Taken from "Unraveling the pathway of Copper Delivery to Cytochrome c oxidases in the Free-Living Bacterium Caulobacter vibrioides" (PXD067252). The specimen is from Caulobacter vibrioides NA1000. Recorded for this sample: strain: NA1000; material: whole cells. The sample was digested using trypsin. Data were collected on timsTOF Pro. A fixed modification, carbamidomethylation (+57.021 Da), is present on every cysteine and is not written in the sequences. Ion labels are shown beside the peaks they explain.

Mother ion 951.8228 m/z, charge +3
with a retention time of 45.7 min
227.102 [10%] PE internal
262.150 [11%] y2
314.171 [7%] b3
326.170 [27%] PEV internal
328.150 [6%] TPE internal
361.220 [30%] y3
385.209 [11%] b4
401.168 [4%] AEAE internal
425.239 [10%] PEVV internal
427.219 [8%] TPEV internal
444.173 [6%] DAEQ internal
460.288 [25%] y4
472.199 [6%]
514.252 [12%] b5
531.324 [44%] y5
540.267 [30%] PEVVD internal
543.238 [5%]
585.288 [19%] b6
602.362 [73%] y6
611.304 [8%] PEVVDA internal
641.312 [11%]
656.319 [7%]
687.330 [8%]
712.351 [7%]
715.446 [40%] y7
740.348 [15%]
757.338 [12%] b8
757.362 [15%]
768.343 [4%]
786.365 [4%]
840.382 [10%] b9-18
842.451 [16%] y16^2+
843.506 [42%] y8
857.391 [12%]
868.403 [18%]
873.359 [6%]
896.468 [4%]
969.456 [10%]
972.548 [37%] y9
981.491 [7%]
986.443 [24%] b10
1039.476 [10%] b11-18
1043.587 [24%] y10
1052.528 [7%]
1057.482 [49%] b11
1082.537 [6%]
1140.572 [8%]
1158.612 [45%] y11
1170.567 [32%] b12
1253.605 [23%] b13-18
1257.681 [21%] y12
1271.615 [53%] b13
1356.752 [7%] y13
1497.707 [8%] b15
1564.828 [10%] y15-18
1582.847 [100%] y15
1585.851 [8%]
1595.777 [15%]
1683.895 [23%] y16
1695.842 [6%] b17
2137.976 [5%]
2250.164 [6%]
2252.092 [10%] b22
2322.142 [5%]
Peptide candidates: {"LAEAEAGDTQALTPEVVDAEQIAAVVSR": 0.99}
Mods: none
Theoretical neutral mass: 2852.4403 Da
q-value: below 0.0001
Protein's organism: Caulobacter vibrioides
Neutral mass: 2852.447 Da